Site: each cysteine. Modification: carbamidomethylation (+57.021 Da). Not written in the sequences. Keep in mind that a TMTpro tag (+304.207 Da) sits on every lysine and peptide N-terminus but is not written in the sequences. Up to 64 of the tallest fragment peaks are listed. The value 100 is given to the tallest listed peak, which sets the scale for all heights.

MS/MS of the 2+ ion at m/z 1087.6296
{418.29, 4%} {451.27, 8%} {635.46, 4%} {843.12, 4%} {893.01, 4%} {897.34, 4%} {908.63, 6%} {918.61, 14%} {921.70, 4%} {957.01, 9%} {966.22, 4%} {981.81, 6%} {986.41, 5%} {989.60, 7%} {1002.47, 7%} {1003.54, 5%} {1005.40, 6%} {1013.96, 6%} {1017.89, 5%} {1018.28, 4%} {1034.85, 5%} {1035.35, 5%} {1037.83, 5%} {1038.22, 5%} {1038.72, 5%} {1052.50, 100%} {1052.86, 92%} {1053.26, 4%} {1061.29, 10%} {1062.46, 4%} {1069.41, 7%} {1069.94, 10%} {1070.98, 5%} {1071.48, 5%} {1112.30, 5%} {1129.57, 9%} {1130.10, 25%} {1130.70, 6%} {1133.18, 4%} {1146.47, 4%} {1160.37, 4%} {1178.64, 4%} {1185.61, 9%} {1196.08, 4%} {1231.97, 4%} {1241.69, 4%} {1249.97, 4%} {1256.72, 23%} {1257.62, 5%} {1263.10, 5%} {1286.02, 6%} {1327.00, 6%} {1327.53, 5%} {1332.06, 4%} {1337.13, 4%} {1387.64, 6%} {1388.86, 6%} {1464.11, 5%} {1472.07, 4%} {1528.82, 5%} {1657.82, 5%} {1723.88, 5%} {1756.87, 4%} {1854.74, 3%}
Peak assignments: y1 +K at 451.27; y3 +AL at 635.46; y5 +PW at 918.61; y6 +A at 989.60; y10 at 1528.82; y11 +E at 1657.82; b1 +L at 418.29; b5 at 908.63; b6 +Y at 1071.48; b7 +N at 1185.61; b8 +A at 1256.72; b12 at 1723.88; b8+i at 1257.62
Candidate: LVEYVYNAPWALK
Estimated confidence: 90%
Formula: C93[13C]14H162N18[15N]4O25
Theoretical neutral mass: 2173.2433 Da
Intensity explained: 18%
Bond coverage: 9 of 12
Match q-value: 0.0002
From protein: asparagine synthase (glutamine-hydrolyzing) (KY5_0331c, A0A291Q0T7)
Protein positions: 496-508
Organism: Streptomyces formicae
Precursor neutral mass: 2173.245 Da
Order not shown by the fragments: Y4-V5, P9-W10, A11-L12

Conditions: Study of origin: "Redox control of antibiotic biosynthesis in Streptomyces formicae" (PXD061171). organism=Streptomyces formicae. Conditions of this sample: material: whole-cell biomass; medium: SFM agar; time: 5 days growth. The digestion used trypsin. MS instrument: Orbitrap Eclipse | fragmentation: CID. Fragment tolerance: 0.5 m/z.